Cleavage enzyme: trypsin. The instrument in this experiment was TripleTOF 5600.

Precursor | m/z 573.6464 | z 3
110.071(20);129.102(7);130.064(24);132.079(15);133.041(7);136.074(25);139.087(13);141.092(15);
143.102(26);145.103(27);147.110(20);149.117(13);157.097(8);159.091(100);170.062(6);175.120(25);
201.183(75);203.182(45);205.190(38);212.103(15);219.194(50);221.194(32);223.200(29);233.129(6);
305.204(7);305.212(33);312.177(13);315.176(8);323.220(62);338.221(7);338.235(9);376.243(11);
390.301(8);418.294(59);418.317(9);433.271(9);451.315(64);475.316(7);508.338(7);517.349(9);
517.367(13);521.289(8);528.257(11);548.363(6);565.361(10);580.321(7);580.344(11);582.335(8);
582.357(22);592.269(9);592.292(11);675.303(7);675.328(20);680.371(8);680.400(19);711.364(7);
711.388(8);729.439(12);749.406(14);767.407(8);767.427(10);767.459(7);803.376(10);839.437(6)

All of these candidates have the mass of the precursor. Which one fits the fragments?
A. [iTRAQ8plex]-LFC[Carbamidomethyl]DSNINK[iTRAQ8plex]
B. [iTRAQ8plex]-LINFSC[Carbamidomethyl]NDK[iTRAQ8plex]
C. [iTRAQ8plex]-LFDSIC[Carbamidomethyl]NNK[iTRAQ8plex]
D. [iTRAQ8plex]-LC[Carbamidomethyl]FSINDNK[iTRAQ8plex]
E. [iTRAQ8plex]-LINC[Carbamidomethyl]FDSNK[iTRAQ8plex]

C, [iTRAQ8plex]-LFDSIC[Carbamidomethyl]NNK[iTRAQ8plex]. b and y ion matches: 3 for A, 3 for B, 6 for C, 4 for D and 4 for E.

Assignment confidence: confident
Assigned peaks:
* 451.315 = y1
* 839.437 = y4
* 418.294 = b1
* 565.361 = b2
* 680.400 = b3
* 767.427 = b4
* 749.406 = b4-H2O
* 390.301 = a1
* 133.041 = imm C(cam)
* 305.212 = whole tag